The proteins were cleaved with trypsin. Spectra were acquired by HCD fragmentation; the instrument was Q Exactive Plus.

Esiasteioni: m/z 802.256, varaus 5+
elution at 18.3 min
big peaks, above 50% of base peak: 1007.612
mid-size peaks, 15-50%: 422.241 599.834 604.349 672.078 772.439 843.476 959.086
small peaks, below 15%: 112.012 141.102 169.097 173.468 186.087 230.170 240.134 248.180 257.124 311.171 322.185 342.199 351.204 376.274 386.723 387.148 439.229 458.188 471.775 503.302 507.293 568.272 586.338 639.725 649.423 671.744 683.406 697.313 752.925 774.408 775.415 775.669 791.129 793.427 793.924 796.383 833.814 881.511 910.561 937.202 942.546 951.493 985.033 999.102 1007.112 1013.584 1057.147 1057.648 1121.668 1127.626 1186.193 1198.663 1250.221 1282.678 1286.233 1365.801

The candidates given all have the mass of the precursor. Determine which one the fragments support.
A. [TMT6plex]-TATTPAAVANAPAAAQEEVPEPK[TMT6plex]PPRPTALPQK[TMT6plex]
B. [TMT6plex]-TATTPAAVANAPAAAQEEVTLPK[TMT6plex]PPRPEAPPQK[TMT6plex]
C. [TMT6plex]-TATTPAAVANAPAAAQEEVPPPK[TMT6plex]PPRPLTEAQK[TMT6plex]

Candidate C.

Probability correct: 0.99
Annotation: 376.27 y1, 1365.80 y10, 683.41 y10²⁺, 910.56 y12²⁺, 959.09 y13²⁺, 639.73 y13³⁺, 1007.61 y14²⁺, 672.08 y14³⁺, 1057.15 y15²⁺, 1121.67 y16²⁺, 1186.19 y17²⁺, 791.13 y17³⁺, 1250.22 y18²⁺, 833.81 y18³⁺, 937.20 y22³⁺, 503.30 b3, 604.35 b4, 772.44 b6, 843.48 b7, 942.55 b8, 1013.58 b9, 1127.63 b10, 1198.66 b11, 999.10 y14-NH3²⁺, 586.34 b4-H2O, 141.10 internal PA-CO, 169.10 internal PA, 186.09 internal AN, 240.13 internal PAA, 257.12 internal ANA, 311.17 internal APAA, 387.15 internal QEE, 439.23 internal PAAAQ, 458.19 internal AQEE, 568.27 internal PAAAQE, 649.42 internal PPPK[TMT6plex], 230.17 tag ion, 1057.65 y15²⁺ M+1